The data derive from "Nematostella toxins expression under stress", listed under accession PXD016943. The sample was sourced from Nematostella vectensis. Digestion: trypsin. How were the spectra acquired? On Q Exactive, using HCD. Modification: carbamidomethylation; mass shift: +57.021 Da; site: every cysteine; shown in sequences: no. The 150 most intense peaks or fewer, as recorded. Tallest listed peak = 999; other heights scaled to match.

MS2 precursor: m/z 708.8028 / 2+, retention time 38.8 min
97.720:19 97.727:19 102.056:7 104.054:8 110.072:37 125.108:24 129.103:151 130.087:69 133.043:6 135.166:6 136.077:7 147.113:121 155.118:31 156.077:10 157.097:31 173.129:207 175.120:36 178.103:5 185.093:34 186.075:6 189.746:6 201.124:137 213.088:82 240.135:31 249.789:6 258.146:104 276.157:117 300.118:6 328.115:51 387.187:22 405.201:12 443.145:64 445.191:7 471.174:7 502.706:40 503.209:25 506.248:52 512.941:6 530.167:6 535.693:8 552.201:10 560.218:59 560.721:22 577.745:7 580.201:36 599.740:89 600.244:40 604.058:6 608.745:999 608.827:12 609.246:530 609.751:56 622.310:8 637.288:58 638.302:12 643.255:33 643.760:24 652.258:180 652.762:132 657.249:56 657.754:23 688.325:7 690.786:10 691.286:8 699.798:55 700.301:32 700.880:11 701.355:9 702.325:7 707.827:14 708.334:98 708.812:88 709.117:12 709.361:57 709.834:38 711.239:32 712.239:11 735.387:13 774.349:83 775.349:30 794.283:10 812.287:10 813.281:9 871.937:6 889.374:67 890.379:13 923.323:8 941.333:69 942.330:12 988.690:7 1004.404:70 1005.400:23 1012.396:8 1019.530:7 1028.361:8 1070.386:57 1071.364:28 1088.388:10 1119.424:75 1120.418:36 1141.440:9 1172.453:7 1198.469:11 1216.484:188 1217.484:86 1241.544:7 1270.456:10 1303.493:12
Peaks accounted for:
102.056 → immonium E
104.054 → immonium M
110.072 → immonium H
129.103 → y1-H2O
130.087 → y1-NH3
147.113 → y1
157.097 → SP-CO internal
173.129 → a2
185.093 → SP internal
201.124 → b2
213.088 → PD internal
258.146 → y2-H2O
276.157 → y2
300.118 → SPD internal
328.115 → PDD internal
387.187 → y3-H2O
405.201 → y3
443.145 → PDDD internal
445.191 → y7++
502.706 → y8++
503.209 → y8++ isotope
506.248 → y4
560.218 → y9++
560.721 → y9++ isotope
580.201 → PDDDH internal
599.740 → y10-H2O++
600.244 → y10-H2O++ isotope
608.745 → y10++
609.246 → y10++ isotope
609.751 → y10++ 2nd isotope
637.288 → y5
643.255 → b6
652.258 → y11++
652.762 → y11++ isotope
699.798 → precursor-H2O++
700.301 → precursor-H2O++ isotope
711.239 → PDDDHM internal
712.239 → PDDDHM internal isotope
774.349 → y6
775.349 → y6 isotope
889.374 → y7
890.379 → y7 isotope
1004.404 → y8
1005.400 → y8 isotope
1119.424 → y9
1120.418 → y9 isotope
1141.440 → b10
1198.469 → y10-H2O
1216.484 → y10
1217.484 → y10 isotope
Match: LSPDDDHMTEEK (confidence 0.99)
Mods: none
Elemental formula: C57H89N15O25S
Theoretical neutral mass: 1415.5875 Da
Matched intensity: 81%
Bond coverage: 11 of 11
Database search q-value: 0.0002
Source protein: Uncharacterized protein (NEMVEDRAFT_v1g167354, A7S7E1)
Location: 527-538
Protein's organism: Nematostella vectensis